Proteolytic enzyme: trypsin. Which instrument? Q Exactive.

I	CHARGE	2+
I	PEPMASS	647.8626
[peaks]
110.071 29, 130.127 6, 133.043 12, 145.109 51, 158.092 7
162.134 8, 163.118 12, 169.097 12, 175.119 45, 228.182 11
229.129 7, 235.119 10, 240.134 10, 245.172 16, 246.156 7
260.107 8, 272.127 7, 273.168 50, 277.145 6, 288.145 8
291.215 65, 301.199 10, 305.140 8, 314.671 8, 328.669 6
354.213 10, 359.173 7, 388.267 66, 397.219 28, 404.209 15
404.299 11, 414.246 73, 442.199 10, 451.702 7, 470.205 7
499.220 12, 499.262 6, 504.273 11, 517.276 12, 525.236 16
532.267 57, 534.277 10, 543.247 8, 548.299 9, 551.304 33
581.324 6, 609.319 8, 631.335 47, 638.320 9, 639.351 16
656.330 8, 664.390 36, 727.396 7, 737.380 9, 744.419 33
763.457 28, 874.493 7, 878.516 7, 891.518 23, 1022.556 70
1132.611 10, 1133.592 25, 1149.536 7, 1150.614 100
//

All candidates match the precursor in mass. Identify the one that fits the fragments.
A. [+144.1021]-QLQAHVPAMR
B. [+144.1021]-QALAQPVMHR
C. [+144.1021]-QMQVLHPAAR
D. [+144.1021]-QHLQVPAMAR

Candidate C.

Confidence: 99%
Annotated peaks: 110.071 [imm(H)]; 145.109 [tag ion]; 158.092 [y1-NH3]; 169.097 [internal PA]; 175.119 [y1]; 229.129 [y2-NH3]; 235.119 [internal HP]; 240.134 [internal PAA]; 245.172 [a1]; 246.156 [y2]; 260.107 [internal MQ]; 273.168 [b1]; 359.173 [internal MQV]; 397.219 [y4-NH3]; 404.209 [b2]; 414.246 [y4]; 504.273 [a3]; 532.267 [b3]; 534.277 [y5-NH3]; 551.304 [y5]; 631.335 [b4]; 639.351 [precursor-NH3^2]; 664.390 [y6]; 727.396 [b5-NH3]; 744.419 [b5]; 763.457 [y7]; 874.493 [y8-NH3]; 891.518 [y8]; 1022.556 [y9]